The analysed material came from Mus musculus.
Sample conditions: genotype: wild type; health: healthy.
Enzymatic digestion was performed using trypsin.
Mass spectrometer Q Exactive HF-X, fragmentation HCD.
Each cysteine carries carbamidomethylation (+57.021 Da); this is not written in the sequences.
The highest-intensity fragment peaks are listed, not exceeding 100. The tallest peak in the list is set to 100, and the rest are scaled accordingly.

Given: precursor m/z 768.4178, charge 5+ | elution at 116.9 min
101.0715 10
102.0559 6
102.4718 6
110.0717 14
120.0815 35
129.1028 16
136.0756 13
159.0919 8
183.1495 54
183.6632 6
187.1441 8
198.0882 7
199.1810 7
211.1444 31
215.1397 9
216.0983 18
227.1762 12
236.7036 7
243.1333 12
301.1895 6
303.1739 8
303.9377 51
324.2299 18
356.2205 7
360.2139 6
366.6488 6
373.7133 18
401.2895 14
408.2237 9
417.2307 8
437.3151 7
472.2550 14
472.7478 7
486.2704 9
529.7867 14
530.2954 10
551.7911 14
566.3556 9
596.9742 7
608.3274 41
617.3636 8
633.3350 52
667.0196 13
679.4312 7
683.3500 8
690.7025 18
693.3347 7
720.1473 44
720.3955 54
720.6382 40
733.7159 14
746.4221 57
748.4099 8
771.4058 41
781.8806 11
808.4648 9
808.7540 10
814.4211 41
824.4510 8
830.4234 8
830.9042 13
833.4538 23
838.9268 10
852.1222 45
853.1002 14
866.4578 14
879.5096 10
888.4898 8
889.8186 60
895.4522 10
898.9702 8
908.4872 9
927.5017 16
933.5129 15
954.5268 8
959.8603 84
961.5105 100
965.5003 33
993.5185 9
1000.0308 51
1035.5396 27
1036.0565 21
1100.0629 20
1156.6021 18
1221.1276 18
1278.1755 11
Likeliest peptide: SREIFLSQPILLELEAPLKICGDIHGQYTDLLR
How sure: confident
Mods: only the fixed ones
Elemental formula: C173H281N45O51S
Mass error: +0.7 ppm
Intensity explained: 72%
Cleavages seen: 21 of 32
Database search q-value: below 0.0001
Taxon: Mus musculus
Neutral mass: 3837.053 Da
Order not shown by the fragments: S1-I4, P17-L18, I20-D23, Q27-Y28, T29-D30, L31-R33
Fragment matches: 101.07 Q immonium; 102.06 E immonium; 110.07 H immonium; 120.08 F immonium; 136.08 Y immonium; 183.15 internal-PI-CO; 198.09 internal-SQ-H2O; 199.18 internal-IL-CO; 211.14 internal-PI; 215.14 internal-EI-CO; 216.10 internal-SQ; 227.18 internal-IL; 243.13 internal-EI; 324.23 internal-PIL; 356.22 internal-LLE; 373.71 b6++; 401.29 y3+; 408.22 b7-H2O++; 417.23 b7++; 437.32 internal-PILL; 472.26 b8-H2O++; 472.75 b8-NH3++; 486.27 b4+; 529.79 b9++; 551.79 y9++; 566.36 internal-PILLE; 596.97 y15+++; 608.33 y10++; 617.36 y5+; 633.34 b5+; 667.02 y17+++; 690.70 y18+++; 733.72 y19+++; 746.42 b6+; 771.41 y20+++; 814.42 y21+++; 830.90 y14++; 833.45 b7+; 852.12 y22+++; 889.82 y23+++; 908.49 y7+; 927.50 y24+++; 933.51 a8+; 959.86 y25+++; 961.51 b8+; 965.50 y8+; 1000.03 y17++; 1035.54 y18++; 1100.06 y19++; 1156.60 y20++; 1221.13 y21++